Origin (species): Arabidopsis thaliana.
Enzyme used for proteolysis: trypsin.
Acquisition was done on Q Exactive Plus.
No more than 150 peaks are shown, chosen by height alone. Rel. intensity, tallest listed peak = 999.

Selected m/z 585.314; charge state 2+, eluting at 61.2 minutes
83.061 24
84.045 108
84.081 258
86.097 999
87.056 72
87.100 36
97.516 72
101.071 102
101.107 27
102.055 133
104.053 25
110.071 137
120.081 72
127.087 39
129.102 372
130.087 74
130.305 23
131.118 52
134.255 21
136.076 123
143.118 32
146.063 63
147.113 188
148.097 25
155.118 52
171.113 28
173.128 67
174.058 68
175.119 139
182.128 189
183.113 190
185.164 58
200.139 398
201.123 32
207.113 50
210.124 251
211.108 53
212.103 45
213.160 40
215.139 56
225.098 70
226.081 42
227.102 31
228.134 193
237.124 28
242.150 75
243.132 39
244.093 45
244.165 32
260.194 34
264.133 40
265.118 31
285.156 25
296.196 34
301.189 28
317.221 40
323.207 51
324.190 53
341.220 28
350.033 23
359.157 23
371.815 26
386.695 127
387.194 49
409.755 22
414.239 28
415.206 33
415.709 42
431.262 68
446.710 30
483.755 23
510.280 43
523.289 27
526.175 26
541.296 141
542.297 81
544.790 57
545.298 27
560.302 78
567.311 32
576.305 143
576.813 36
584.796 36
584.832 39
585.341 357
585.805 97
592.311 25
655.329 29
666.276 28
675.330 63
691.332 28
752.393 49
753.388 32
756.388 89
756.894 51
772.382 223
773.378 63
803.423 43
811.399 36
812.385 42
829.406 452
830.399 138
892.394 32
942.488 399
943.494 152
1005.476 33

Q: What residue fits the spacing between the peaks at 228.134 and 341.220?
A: The peaks are 113.086 apart, matching leucine or isoleucine (L/I) with residue mass 113.084.

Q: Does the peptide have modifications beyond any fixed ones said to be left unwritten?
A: No, there is none to report.

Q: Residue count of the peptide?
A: The peptide has 11 residues.

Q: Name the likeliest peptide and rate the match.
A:
* QVIGPDENGLK - 0.99

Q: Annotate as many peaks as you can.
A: 84.045 Imm-E-H2O, 84.081 Imm-K-NH3, 86.097 Imm-L/I, 87.056 Imm-N, 87.100 Imm-L/I M+1, 101.071 a1, 101.107 Imm-K, 102.055 Imm-E, 129.102 y1-H2O, 130.087 y1-NH3, 143.118 internal IG-CO, 147.113 y1, 171.113 internal IG, 185.164 internal VI-CO, 200.139 a2, 210.124 b2-H2O, 211.108 b2-NH3, 213.160 internal VI, 226.081 internal EN-H2O, 228.134 b2, 244.093 internal EN, 260.194 y2, 285.156 internal NGL, 317.221 y3, 323.207 b3-H2O, 324.190 b3-NH3, 341.220 b3, 386.695 y7²⁺, 387.194 y7²⁺ M+1, 414.239 y4-NH3, 415.206 y8²⁺, 431.262 y4, 560.302 y5, 576.305 parent-H2O²⁺, 592.311 b6-H2O, 675.330 y6, 772.382 y7, 773.378 y7 M+1, 811.399 y8-H2O, 812.385 y8-NH3, 829.406 y8, 942.488 y9, 943.494 y9 M+1

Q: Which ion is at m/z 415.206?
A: The peak at m/z 415.206 belongs to y8²⁺, i.e. the last 8 residues (GPDENGLK), charge 2+.

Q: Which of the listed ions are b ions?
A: b2 and b3.